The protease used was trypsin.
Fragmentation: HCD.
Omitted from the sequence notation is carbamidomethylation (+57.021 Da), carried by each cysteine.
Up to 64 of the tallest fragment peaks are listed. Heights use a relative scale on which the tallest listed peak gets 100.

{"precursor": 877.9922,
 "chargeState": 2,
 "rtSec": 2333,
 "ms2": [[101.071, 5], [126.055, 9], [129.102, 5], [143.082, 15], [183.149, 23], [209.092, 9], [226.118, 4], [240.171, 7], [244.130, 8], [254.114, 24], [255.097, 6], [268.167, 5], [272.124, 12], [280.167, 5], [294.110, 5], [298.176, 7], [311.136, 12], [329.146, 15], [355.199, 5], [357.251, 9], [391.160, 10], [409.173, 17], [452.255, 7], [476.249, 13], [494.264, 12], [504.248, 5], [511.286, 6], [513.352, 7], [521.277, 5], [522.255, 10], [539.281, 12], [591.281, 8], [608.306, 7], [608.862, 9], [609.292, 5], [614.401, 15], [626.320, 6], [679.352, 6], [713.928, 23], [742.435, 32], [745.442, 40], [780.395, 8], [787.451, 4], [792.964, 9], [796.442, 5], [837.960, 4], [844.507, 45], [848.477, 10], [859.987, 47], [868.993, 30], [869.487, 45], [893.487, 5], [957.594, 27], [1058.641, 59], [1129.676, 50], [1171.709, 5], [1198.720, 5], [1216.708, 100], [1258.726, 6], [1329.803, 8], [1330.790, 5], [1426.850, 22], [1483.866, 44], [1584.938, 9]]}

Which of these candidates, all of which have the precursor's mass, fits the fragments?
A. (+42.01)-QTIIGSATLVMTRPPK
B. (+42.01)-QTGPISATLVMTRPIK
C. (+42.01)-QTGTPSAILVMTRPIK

Answer: B

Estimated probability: 99%
Fragment assignments: 101.071 Q immonium; 129.102 y1-H2O; 143.082 a1; 244.130 a2; 254.114 b2-H2O; 255.097 b2-NH3; 268.167 internal-GPI; 272.124 b2; 280.167 internal-PIS-H2O; 298.176 internal-PIS; 311.136 b3-H2O; 329.146 b3; 355.199 internal-GPIS; 357.251 y3; 409.173 b4-NH3; 511.286 a5; 513.352 y4; 521.277 b5-H2O; 522.255 b5-NH3; 539.281 b5; 608.306 b6-H2O; 608.862 y11++; 609.292 b6-NH3; 614.401 y5; 626.320 b6; 679.352 b7-H2O; 713.928 y13++; 742.435 y14++; 745.442 y6; 780.395 b8-H2O; 792.964 y15++; 796.442 b15-NH3++; 844.507 y7; 868.993 precursor-H2O++; 869.487 precursor-NH3++; 893.487 b9-H2O; 957.594 y8; 1058.641 y9; 1129.676 y10; 1216.708 y11; 1329.803 y12; 1426.850 y13; 1483.866 y14; 1584.938 y15